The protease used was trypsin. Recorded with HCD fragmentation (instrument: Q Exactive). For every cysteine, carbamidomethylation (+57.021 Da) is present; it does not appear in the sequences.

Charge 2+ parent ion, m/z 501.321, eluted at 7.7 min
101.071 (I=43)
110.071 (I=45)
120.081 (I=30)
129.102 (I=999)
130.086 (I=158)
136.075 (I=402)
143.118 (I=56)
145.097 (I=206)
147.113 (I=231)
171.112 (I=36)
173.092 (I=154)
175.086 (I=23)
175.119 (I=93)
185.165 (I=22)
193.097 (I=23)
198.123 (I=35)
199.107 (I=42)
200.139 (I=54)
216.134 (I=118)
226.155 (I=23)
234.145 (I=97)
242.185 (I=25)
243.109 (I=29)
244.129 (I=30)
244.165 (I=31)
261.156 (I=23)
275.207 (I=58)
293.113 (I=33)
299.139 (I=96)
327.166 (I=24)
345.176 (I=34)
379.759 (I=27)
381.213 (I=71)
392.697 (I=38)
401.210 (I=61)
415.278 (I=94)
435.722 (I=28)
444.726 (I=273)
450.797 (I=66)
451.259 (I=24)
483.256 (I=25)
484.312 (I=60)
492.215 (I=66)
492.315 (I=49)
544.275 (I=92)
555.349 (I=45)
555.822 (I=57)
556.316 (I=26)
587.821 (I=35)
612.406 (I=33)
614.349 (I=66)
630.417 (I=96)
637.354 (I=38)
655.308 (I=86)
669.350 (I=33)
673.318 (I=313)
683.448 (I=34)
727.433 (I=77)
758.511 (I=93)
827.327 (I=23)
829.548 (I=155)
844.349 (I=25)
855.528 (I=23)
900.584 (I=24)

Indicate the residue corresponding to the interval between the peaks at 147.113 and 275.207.
The difference is 128.094, which corresponds to lysine (K), residue mass 128.095.

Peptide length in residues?
9 residues.

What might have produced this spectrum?
TAAKELLKK 0.99

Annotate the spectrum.
y1-H2O 129.102
y1-NH3 130.086
a2 145.097
y1 147.113
b2 173.092
a3 216.134
b3 244.129
y2 275.207
y6^2+ 379.759
y7^2+ 415.278
y8^2+ 450.797
b5-H2O 483.256
int KELL 484.312
parent-H2O^2+ 492.315
y5-H2O 612.406
b6 614.349
y5 630.417
b7 727.433
y6 758.511
y7 829.548
b8 855.528
y8 900.584

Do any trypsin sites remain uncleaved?
2; cleavage was missed after K4 and K8.

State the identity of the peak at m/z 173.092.
m/z 173.092 represents b2, namely the first 2 residues (TA), charge 1+.

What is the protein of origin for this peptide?
Isoleucine--tRNA ligase, mitochondrial (IARS2, Q9NSE4), residues 490 to 498.

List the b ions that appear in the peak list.
b2, b3, b6, b7 and b8.